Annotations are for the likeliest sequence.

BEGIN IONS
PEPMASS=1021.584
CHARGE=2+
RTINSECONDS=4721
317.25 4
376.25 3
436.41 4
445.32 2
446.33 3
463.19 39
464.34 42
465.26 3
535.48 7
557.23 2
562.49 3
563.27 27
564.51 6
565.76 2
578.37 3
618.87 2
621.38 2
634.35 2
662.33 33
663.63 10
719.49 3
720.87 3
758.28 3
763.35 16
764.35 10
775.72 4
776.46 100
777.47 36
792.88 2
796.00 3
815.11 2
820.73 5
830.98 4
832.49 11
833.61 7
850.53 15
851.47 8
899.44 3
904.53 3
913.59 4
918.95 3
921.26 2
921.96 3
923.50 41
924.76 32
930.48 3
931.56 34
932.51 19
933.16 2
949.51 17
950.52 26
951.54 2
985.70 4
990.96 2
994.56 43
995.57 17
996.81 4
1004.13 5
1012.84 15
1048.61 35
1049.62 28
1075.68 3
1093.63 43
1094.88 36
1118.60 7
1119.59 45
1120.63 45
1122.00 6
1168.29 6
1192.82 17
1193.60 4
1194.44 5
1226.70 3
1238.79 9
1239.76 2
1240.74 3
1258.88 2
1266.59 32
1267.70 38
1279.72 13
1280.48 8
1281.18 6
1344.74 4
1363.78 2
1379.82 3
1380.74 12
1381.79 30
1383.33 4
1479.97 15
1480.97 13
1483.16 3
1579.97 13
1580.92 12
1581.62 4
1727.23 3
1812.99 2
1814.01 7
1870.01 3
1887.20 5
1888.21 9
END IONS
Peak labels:
y5: 776.46
b9: 1119.59
y8: 1093.63
y7: 994.56
b2: 464.34
y6: 923.50
y2: 463.19
y5 13C: 777.47
b8: 1048.61
b7-18: 931.56
b4: 662.33
b10: 1266.59
b8 13C: 1049.62
b3: 563.27
b7-18 13C: 932.51
b7: 949.51
y7 13C: 995.57
y9: 1192.82
b5: 763.35
prec-18(2+): 1012.84
b6: 850.53
y12: 1479.97
y10: 1279.72
y12 13C: 1480.97
b13: 1579.97
b13 13C: 1580.92
y11: 1380.74
b6-18: 832.49
b5 13C: 764.35
a10: 1238.79
b6 13C: 851.47
b6-18 13C: 833.61
b1: 317.25
y3: 578.37
b2 13C: 465.26
y1: 376.25
b11: 1363.78
a4: 634.35
y2-18: 445.32
Top hit: [TMT6plex]-SFVVTSVVAFPTDSK[TMT6plex]
Confidence: 99%
Modified residues: a TMT 6/10/11-plex tag on the N-terminus and a TMT 6/10/11-plex tag on K15
Calculated mass: 2041.1501 Da
Intensity explained: 67%
Cleavages seen: 14 of 14
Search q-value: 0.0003
Protein match: Suppressor of tumorigenicity 14 protein (ST14, Q9Y5Y6)
Location: 190-204
Measured neutral mass: 2041.153 Da

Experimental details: The biological source of the sample is Homo sapiens. Sample conditions: material: decellularised tumour scaffold; clinical group: myxoid liposarcoma. Cleavage enzyme: trypsin. Instrument used: Orbitrap Fusion. Fragmentation used: CID. Low-resolution MS/MS; allow 0.5 m/z on fragment masses.